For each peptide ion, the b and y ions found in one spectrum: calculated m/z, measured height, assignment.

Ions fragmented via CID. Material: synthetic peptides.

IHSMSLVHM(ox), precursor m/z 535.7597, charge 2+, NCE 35
(166.053, 10) "y1"|(235.115, 3) "b4++"|(251.150, 58) "b2"|(303.112, 14) "y2"|(338.182, 9) "b3"
(384.707, 1) "b7++"|(402.181, 5) "y3"|(453.237, 14) "b8++"|(469.223, 2) "b4"|(479.218, 49) "y8++"
(515.265, 4) "y4"|(556.255, 2) "b5"|(602.297, 7) "y5"|(669.339, 5) "b6"|(733.337, 17) "y6"
(768.407, 13) "b7"|(820.369, 100) "y7"|(905.466, 12) "b8"

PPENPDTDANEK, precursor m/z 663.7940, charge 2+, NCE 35
(195.113, 3) "b2"|(276.155, 8) "y2"|(324.155, 10) "b3"|(339.159, 1) "y6++"|(390.198, 5) "y3"
(396.672, 1) "y7++"|(438.198, 17) "b4"|(445.199, 4) "y8++"|(461.235, 66) "y4"|(502.220, 4) "y9++"
(535.251, 9) "b5"|(566.741, 3) "y10++"|(576.262, 5) "y5"|(615.268, 96) "y11++"|(650.278, 48) "b6"
(677.310, 32) "y6"|(751.326, 10) "b7"|(792.337, 6) "y7"|(866.353, 100) "b8"|(889.390, 39) "y8"
(937.390, 11) "b9"|(1003.433, 17) "y9"|(1051.433, 17) "b10"|(1132.475, 6) "y10"|(1180.475, 20) "b11"
(1229.528, 9) "y11"

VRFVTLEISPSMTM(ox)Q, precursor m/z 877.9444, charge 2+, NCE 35
(294.112, 2) "y2"|(395.159, 7) "y3"|(502.314, 6) "b4"|(526.200, 2) "y4"|(603.361, 5) "b5"
(613.232, 2) "y5"|(710.285, 73) "y6"|(716.445, 23) "b6"|(731.392, 3) "b13++"|(797.317, 78) "y7"
(804.910, 14) "b14++"|(828.410, 1) "y14++"|(845.488, 27) "b7"|(910.401, 10) "y8"|(958.572, 100) "b8"
(1039.443, 15) "y9"|(1045.604, 81) "b9"|(1142.657, 1) "b10"|(1152.527, 5) "y10"|(1229.689, 6) "b11"
(1253.575, 7) "y11"|(1360.729, 15) "b12"|(1461.777, 7) "b13"|(1499.712, 3) "y13"|(1608.812, 2) "b14"

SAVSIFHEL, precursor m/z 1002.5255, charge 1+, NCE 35
(398.203, 24) "y3"|(458.261, 1) "b5"|(545.272, 23) "y4"|(605.329, 4) "b6"|(658.356, 6) "y5"
(742.388, 41) "b7"|(745.388, 17) "y6"|(844.456, 8) "y7"|(871.431, 100) "b8"

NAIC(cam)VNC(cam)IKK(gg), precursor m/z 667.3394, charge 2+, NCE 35
(261.156, 6) "y1"|(299.171, 29) "b3"|(389.251, 14) "y2"|(438.242, 2) "y6++"|(459.202, 11) "b4"
(502.335, 7) "y3"|(518.257, 16) "y7++"|(558.270, 11) "b5"|(574.799, 69) "y8++"|(610.318, 72) "y9++"
(776.408, 47) "y5"|(832.344, 3) "b7"|(875.477, 33) "y6"|(945.428, 4) "b8"|(1035.507, 100) "y7"
(1073.523, 46) "b9"|(1148.591, 10) "y8"

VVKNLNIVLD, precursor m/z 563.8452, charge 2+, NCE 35
(199.144, 4) "b2"|(247.129, 36) "y2"|(327.239, 9) "b3"|(334.708, 2) "b6++"|(346.197, 26) "y3"
(391.250, 6) "b7++"|(440.784, 31) "b8++"|(441.282, 12) "b4"|(459.281, 9) "y4"|(464.777, 1) "y8++"
(497.326, 91) "b9++"|(514.311, 2) "y9++"|(554.366, 14) "b5"|(573.324, 5) "y5"|(668.409, 15) "b6"
(686.408, 2) "y6"|(781.493, 80) "b7"|(800.451, 7) "y7"|(880.561, 100) "b8"|(928.546, 27) "y8"
(993.646, 2) "b9"

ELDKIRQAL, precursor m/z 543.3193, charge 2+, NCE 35
(203.139, 3) "y2"|(243.134, 12) "b2"|(244.153, 8) "y4++"|(331.198, 3) "y3"|(358.161, 3) "b3"
(364.742, 23) "y6++"|(378.224, 3) "b6++"|(422.256, 31) "y7++"|(442.253, 12) "b7++"|(477.772, 100) "b8++"
(478.798, 32) "y8++"|(486.256, 34) "b4"|(487.299, 87) "y4"|(599.340, 10) "b5"|(600.383, 43) "y5"
(728.478, 13) "y6"|(755.441, 7) "b6"|(843.505, 20) "y7"|(883.500, 4) "b7"|(954.537, 5) "b8"
(956.589, 2) "y8"